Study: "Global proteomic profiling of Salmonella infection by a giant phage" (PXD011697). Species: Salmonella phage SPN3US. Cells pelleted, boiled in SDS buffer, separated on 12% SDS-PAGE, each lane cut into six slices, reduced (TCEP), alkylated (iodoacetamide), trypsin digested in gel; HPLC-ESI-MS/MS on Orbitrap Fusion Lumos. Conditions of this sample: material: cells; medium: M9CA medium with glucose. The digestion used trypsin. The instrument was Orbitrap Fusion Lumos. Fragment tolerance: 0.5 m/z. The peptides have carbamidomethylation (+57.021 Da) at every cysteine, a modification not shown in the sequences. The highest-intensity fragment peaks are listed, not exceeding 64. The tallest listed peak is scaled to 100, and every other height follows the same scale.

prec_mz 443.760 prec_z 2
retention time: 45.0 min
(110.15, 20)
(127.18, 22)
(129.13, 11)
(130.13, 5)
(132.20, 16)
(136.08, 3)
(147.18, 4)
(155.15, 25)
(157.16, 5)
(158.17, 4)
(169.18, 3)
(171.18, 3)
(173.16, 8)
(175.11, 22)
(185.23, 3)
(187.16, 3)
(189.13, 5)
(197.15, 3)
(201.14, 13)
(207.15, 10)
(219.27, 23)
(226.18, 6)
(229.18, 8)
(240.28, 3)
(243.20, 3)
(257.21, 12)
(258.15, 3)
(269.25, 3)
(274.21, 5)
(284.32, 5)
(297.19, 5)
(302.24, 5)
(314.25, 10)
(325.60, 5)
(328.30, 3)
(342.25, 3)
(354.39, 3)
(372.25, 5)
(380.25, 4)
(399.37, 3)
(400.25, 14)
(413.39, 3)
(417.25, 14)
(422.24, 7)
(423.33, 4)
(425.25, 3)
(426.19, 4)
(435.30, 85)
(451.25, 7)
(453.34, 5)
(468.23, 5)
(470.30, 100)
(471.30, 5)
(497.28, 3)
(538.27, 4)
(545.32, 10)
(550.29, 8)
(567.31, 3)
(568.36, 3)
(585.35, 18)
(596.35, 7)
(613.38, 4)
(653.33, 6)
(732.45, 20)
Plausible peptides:
* [Delta:H(2)C(2)]-KFDPVVR (fairly confident, 90%)
Mods: an acetaldehyde adduct on the N-terminus
Matched intensity: 44%
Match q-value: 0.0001
Ion assignments: {"175.11": "y1 +R", "470.30": "y4 +PVV", "585.35": "y5 +D", "732.45": "y6 +F", "155.15": "b1 +[Delta:H(2)C(2)]-K", "302.24": "b2 +F", "417.25": "b3 +D", "613.38": "b5 +PV", "157.16": "y1-H2O", "257.21": "y2-NH3", "453.34": "y4-NH3", "567.31": "y5-H2O", "400.25": "b3-NH3", "497.28": "b4-NH3", "596.35": "b5-NH3", "127.18": "a1", "471.30": "y4 isotope"}